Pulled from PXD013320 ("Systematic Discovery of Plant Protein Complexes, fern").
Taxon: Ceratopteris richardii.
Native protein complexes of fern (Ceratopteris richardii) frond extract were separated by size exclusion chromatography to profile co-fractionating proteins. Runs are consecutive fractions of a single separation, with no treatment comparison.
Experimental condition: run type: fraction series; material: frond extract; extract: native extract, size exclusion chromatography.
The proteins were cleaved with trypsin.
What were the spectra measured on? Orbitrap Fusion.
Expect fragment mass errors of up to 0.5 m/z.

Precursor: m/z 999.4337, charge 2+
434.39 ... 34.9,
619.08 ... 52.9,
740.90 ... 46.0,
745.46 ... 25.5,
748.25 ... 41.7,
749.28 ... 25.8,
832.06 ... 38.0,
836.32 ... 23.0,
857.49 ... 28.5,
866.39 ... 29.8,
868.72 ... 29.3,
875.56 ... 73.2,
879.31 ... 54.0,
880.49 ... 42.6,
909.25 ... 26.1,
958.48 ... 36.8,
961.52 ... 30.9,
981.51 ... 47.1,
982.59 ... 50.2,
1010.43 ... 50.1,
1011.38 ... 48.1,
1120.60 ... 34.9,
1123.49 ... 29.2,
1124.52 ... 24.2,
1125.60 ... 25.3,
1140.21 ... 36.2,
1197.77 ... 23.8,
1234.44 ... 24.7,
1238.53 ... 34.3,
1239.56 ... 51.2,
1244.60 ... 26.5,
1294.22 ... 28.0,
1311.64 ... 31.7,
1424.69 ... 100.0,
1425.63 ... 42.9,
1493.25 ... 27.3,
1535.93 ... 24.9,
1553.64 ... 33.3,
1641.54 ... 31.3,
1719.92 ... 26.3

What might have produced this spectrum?
PFISEGEDLMMENADSGR - confident

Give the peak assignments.
y4 at 434.39, y6 at 619.08, y7 at 748.25, y7 iso1 at 749.28, b8-H2O at 857.49, b8 at 875.56, y8 at 879.31, y9 at 1010.43, y10 at 1123.49, y10 iso1 at 1124.52, y11 at 1238.53, y13 at 1424.69, y13 iso1 at 1425.63, y14 at 1553.64

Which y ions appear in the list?
y4, y6, y7, y8, y9, y10, y11, y13 and y14.

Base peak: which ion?
The ion y13 accounts for m/z 1424.69: the last 13 residues (GEDLMMENADSGR), charge 1+.